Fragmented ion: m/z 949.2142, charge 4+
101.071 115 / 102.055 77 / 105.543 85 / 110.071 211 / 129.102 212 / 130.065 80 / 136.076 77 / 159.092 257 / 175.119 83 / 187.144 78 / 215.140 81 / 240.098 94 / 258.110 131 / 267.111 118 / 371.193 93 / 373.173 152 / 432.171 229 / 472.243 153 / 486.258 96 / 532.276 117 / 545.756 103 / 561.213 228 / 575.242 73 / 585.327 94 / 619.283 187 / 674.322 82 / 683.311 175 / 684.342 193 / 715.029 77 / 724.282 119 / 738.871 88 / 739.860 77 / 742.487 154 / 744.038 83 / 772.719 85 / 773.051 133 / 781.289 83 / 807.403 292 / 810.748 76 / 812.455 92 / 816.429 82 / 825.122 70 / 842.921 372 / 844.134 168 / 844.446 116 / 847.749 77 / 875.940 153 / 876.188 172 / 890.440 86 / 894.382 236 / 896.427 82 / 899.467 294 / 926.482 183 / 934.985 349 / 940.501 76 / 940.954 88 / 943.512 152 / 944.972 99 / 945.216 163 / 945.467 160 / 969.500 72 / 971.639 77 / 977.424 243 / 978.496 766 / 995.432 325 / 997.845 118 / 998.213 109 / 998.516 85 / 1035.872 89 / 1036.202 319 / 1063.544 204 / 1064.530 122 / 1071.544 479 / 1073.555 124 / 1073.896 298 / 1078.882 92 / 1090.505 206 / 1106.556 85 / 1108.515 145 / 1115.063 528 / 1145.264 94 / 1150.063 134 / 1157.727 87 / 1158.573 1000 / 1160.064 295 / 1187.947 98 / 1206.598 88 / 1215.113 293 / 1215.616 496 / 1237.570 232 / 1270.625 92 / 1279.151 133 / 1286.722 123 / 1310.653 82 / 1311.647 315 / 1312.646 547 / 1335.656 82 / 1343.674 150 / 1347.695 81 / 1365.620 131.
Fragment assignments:
- y1 +R, 175.12
- y5, 684.34
- y6 +K, 812.46
- y7 +N, 926.48
- y8 +H, 1063.54
- y8(2+), 532.28
- y11 +NAV, 1347.70
- y12(2+) +E, 738.87
- y13(2+) +H, 807.40
- y14(2+) +A, 842.92
- y15(2+) +I, 899.47
- y16(2+) +A, 934.99
- y17(2+) +S, 978.50
- y18(2+) +W, 1071.54
- y19(2+) +S, 1115.06
- y20(2+) +S, 1158.57
- y20(3+), 772.72
- y21(2+) +L, 1215.11
- y22(2+) +Q, 1279.15
- y23(2+) +E, 1343.67
- b3 +YMH, 432.17
- b4 +E, 561.21
- b5 +Y, 724.28
- b6 +G, 781.29
- b7 +L, 894.38
- b8 +T, 995.43
- b9 +I, 1108.52
- b10 +E, 1237.57
- b10(2+), 619.28
- b11 +Q, 1365.62
- b11(2+), 683.31
- b12(2+) +L, 739.86
- y17-H2O(2+), 969.50
- y19-NH3(2+), 1106.56
- y20-NH3(2+), 1150.06
- y21-NH3(2+), 1206.60
- y22-NH3(2+), 1270.63
- b8-H2O, 977.42
- b9-H2O, 1090.51
- b9-H2O(2+), 545.76
- internal-LT-CO, 187.14
- internal-LT, 215.14
- internal-EQ-H2O, 240.10
- internal-EQ, 258.11
- internal-HE, 267.11
- internal-IEQ, 371.19
- internal-TIEQ, 472.24
- imm. Q, 101.07
- imm. E, 102.06
- imm. H, 110.07
- imm. Y, 136.08
- imm. W, 159.09
- y20(3+)+i, 773.05
- y21(2+)+i, 1215.62
Suggested sequence: YMHEYGLTIEQLSSWSAIAHENAVHNKYAQFR - very strong, 99%
Elemental formula: C171H249N47O50S
Monoisotopic mass: 3792.8107 Da
Precursor mass error: +4.5 ppm
Share of listed intensity explained: 64%
Measured neutral mass: 3792.828 Da

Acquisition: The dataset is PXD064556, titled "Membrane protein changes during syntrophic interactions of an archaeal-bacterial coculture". Species listed for the study: Nitratidesulfovibrio vulgaris str. Hildenborough and Methanococcus maripaludis S2. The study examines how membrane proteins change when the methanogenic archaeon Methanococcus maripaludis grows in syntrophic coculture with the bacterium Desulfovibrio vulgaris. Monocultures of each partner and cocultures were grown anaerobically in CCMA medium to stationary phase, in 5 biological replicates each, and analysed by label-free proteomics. Recorded for this sample: treatment: monoculture; material: whole cells; medium: CCMA medium, anaerobic, 37 °C; time: stationary phase. Digested with trypsin. Mass spectrometer Orbitrap Exploris 480, fragmentation HCD.